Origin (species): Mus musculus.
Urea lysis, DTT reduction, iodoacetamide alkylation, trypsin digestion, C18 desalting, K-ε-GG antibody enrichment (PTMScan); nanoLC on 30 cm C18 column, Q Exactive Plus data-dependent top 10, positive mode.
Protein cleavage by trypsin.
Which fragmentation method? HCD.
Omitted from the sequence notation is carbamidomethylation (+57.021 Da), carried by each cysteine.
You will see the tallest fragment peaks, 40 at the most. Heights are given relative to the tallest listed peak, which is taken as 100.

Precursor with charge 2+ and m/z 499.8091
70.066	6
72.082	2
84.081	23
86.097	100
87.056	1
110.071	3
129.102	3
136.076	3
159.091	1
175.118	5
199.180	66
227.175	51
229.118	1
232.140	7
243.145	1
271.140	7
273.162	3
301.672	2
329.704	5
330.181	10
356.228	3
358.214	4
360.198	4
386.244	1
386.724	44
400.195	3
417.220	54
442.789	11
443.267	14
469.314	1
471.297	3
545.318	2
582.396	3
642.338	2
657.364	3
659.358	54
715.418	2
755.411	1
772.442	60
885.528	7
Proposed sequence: LLIK[GG]GQGR
Estimated probability: 99%
Modifications: a diglycine remnant of ubiquitin on K4
Theoretical neutral mass: 997.6033 Da
Intensity explained: 84%
Backbone bonds with an ion: 7 of 7
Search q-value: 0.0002
Protein: E3 ubiquitin-protein ligase DTX3L (Dtx3l, Q3UIR3)
Peak identities: 86.097 immonium L/I; 175.118 y1; 199.180 a2; 227.175 b2; 232.140 y2; 330.181 y5 2+; 356.228 internal IK[GG]; 360.198 y3; 386.724 y6 2+; 400.195 y4-NH3; 417.220 y4; 443.267 y7 2+; 469.314 internal LIK[GG]; 582.396 b4; 642.338 y5-NH3; 659.358 y5; 755.411 y6-NH3; 772.442 y6; 885.528 y7